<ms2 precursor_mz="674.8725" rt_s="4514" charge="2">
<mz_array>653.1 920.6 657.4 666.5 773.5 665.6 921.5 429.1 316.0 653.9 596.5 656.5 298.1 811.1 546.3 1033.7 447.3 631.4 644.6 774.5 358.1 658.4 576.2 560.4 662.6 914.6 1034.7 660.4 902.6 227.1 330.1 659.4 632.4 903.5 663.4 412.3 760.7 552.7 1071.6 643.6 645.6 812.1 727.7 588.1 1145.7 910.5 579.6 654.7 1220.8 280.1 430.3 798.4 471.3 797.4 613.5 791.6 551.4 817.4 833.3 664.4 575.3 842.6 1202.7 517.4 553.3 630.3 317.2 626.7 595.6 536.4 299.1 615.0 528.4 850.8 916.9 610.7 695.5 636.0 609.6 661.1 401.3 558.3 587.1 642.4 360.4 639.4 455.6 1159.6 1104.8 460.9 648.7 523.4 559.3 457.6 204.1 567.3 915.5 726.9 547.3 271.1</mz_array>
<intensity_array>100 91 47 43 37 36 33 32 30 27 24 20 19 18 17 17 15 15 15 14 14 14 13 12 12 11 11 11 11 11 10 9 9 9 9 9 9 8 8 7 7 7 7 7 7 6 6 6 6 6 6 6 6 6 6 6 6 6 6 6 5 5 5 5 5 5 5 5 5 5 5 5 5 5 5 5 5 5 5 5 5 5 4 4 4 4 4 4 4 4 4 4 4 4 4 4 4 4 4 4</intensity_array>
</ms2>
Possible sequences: {"(+43.01)-NSAIFVNISRGK": 0.75, "something unlisted": 0.25}
Matched peaks:
  204.1 y_2
  227.1 b_2-H2O
  298.1 b_3-H2O
  316.0 b_3
  360.4 y_3
  401.3 a_4
  412.3 b_4-NH3
  429.1 b_4
  447.3 y_4
  517.4 y_9(2+)
  558.3 b_5-H2O
  560.4 y_5
  576.2 b_5
  596.5 y_11(2+)
  657.4 b_6-H2O or y_6-NH3
  665.6 precursor-H2O(2+)
  773.5 y_7
  774.5 y_7 iso1
  902.6 b_8 or y_8-H2O
  920.6 y_8
  921.5 y_8 iso1
  1033.7 y_9
  1034.7 y_9 iso1
  1104.8 y_10
  1145.7 b_10
  1202.7 b_11

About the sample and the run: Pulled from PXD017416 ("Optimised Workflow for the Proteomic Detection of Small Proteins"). Origin (species): Bacillus subtilis subsp. subtilis str. 168. Experimental condition: strain: 168 trp+; material: cells; extract: Lys-C digest; method: LTQ Orbitrap Elite, CID. Fragmentation technique: CID. Fragment tolerance: 0.5 m/z.